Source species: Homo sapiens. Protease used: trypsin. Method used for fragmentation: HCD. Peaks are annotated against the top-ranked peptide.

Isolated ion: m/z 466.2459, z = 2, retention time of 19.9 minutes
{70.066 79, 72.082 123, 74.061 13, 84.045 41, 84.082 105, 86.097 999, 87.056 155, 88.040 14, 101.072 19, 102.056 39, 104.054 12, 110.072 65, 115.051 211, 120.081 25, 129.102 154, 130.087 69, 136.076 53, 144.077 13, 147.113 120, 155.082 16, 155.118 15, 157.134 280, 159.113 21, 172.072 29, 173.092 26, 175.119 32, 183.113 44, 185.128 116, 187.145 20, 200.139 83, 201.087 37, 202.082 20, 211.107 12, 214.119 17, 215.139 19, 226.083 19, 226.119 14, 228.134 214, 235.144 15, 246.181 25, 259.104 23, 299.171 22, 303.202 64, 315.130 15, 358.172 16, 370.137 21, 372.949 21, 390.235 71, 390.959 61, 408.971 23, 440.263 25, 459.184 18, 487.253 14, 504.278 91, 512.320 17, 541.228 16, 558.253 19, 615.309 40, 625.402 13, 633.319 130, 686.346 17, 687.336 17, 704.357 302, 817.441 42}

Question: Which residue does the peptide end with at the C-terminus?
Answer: Lysine [K].

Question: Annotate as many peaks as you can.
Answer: y1 = 147.113; y2 = 246.181; y3 = 303.202; y4 = 390.235; y5 = 504.278; y6 = 633.319; y7 = 704.357; y8 = 817.441; b1 = 115.051; b2 = 228.134; b3 = 299.171; y1-H2O = 129.102; y1-NH3 = 130.087; y5-NH3 = 487.253; y6-H2O = 615.309; y7-H2O = 686.346; y7-NH3 = 687.336; a1 = 87.056; a2 = 200.139; int LA-CO = 157.134; int AE-CO = 173.092; int LA = 185.128; int AE = 201.087; int NS = 202.082; int NSG = 259.104; int AEN = 315.130; int NSGV = 358.172; immonium V = 72.082; immonium E-H2O = 84.045; immonium K-NH3 = 84.082; immonium L/I = 86.097; immonium E = 102.056

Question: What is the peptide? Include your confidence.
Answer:
  [Carbamyl]-ALAENSGVK | very strong, 99%

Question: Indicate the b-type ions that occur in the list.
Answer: b1, b2 and b3.

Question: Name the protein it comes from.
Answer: T-complex protein 1 subunit theta (CCT8, P50990), residues 451 to 459.

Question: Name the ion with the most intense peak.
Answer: The ion observed at m/z 86.097 is immonium L/I. It represents the immonium ion of leucine or isoleucine.

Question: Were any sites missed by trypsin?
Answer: Zero.